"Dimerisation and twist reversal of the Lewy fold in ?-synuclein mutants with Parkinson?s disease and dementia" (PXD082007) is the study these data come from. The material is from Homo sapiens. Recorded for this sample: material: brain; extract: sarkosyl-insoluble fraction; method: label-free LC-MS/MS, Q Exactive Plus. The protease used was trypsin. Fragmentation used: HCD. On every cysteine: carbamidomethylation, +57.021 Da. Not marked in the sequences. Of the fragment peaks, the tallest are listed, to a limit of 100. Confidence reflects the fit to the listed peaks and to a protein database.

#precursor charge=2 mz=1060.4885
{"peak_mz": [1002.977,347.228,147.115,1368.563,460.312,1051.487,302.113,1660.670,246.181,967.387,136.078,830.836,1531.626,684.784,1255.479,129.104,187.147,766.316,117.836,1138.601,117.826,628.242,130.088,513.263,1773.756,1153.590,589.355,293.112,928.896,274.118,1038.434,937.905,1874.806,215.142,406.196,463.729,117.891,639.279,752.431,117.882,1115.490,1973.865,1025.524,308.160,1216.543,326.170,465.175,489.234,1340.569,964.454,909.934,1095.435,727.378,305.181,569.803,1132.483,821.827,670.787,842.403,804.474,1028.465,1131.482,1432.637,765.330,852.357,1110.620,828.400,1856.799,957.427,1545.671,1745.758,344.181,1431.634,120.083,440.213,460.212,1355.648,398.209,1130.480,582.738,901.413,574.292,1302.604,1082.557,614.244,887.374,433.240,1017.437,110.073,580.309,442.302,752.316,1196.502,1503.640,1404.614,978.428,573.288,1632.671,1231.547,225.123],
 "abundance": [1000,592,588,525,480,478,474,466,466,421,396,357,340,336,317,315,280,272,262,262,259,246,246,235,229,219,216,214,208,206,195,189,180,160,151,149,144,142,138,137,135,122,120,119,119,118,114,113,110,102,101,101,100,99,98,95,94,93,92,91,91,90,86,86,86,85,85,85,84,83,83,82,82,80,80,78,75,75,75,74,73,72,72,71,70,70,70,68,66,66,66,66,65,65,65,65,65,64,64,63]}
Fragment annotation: 1002.977 [y17^2]; 347.228 [y3]; 147.115 [y1]; 1368.563 [b12]; 460.312 [y4]; 1051.487 [precursor-H2O^2]; 302.113 [b2]; 1660.670 [b14]; 246.181 [y2]; 967.387 [b8]; 136.078 [imm Y]; 830.836 [b14^2]; 1531.626 [b13]; 684.784 [b12^2]; 1255.479 [b11]; 766.316 [b13^2]; 628.242 [b11^2]; 130.088 [y1-NH3]; 1773.756 [b15]; 1153.590 [y10]; 589.355 [y5]; 293.112 [YE internal]; 928.896 [b16-H2O^2]; 274.118 [a2]; 1038.434 [b9]; 937.905 [b16^2]; 1874.806 [b16]; 406.196 [LYE internal]; 1973.865 [b17]; 1025.524 [y8]; 326.170 [ELT-H2O internal]; 465.175 [b3]; 1340.569 [a12]; 909.934 [y16^2]; 821.827 [b14-H2O^2]; 765.330 [b6]; 852.357 [b7]; 828.400 [y15^2]; 1856.799 [b16-H2O]; 1745.758 [a15]; 344.181 [ELT internal]; 1355.648 [y12]; 1082.557 [y9]; 887.374 [b15^2]; 442.302 [y4-H2O]; 978.428 [b17-H2O^2]; 1632.671 [a14]
Top hit: DWYSGRSDAGCLYELTVK - very high
Precursor error: -2.6 ppm
Matched intensity: 66%
Backbone bonds with an ion: 15 of 17
Species: Homo sapiens
Order not fixed by the main ion series: S4-R6